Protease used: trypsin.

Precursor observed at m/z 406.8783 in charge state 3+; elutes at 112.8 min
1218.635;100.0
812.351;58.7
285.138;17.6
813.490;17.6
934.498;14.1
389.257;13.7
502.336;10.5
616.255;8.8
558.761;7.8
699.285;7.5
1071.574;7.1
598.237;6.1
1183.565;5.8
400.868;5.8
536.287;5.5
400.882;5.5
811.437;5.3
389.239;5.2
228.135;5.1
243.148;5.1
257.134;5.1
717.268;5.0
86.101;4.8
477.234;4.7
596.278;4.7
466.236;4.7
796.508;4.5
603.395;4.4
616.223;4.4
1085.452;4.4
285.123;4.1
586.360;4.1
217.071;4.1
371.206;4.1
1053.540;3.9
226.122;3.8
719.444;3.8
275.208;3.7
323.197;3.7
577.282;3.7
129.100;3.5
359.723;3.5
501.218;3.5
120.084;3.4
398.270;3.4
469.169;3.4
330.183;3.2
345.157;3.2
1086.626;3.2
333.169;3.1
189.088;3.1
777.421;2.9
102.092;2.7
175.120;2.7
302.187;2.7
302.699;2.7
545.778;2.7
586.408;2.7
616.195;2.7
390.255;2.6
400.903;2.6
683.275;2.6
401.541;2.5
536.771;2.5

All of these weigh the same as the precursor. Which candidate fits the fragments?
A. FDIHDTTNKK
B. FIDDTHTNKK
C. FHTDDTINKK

C, sequence FHTDDTINKK. Matched fragment ions of the b and y series: 6 for A, 5 for B and 13 for C.

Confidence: 0.99
Fragment assignments:
Imm-F: 120.084
int IN: 228.135
int NK: 243.148
a2: 257.134
y2: 275.208
b2: 285.138
y5++: 302.187
y6++: 359.723
y3: 389.257
y3 isotope: 390.255
parent-H2O+++: 400.868
int HTDD: 469.169
b4: 501.218
y4: 502.336
y9++: 536.287
b9++: 536.771
y5-NH3: 586.360
b5-H2O: 598.237
y5: 603.395
b5: 616.223
b6-H2O: 699.285
b6: 717.268
b7-H2O: 812.351
y8: 934.498
y9-H2O: 1053.540
y9: 1071.574
parent: 1218.635